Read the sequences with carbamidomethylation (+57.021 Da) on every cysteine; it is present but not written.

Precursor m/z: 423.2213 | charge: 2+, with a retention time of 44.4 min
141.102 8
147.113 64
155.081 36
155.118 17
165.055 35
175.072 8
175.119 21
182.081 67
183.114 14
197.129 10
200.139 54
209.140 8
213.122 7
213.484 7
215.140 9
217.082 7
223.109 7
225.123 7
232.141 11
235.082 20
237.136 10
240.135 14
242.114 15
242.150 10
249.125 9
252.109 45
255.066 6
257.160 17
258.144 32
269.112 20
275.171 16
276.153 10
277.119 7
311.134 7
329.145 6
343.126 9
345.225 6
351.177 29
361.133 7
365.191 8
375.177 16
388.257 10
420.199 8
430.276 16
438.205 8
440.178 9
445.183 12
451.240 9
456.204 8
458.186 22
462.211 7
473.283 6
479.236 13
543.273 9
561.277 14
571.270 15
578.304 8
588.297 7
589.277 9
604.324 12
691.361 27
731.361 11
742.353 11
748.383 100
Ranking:
- PGSSELQK	0.99
Mods: none; Molecular formula: C35H60N10O14; Theoretical neutral mass: 844.4290 Da; Mass error: -1.2 ppm; Bonds covered: 7 of 7; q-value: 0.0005; Neutral mass: 844.428 Da; Order not fixed by the main ion series: none
Peak labels: y1+ +K 147.113, y2+ +Q 275.171, y3+ +L 388.257, y5+ +SE 604.324, y6+ +S 691.361, y7+ +G 748.383, b2+ +PG 155.081, b3+ +S 242.114, b4+ +S 329.145, b5+ +E 458.186, b6+ +L 571.270, y2-H2O+ 257.160, y2-NH3+ 258.144, y7-NH3+ 731.361, b4-H2O+ 311.134, b5-H2O+ 440.178, a6+ 543.273, int(GSSE) 361.133

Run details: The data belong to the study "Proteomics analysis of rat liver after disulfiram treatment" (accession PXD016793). Taxon: Rattus norvegicus. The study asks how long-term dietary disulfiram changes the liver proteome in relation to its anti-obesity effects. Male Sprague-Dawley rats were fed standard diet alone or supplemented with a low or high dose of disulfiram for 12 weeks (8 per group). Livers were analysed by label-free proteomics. Conditions of this sample: strain: Sprague-Dawley; material: liver; treatment: disulfiram; dose: 100 mg/kg body weight; medium: standard diet; time: 12 weeks. Enzyme used for proteolysis: trypsin. MS/MS on Q Exactive, fragmentation by HCD.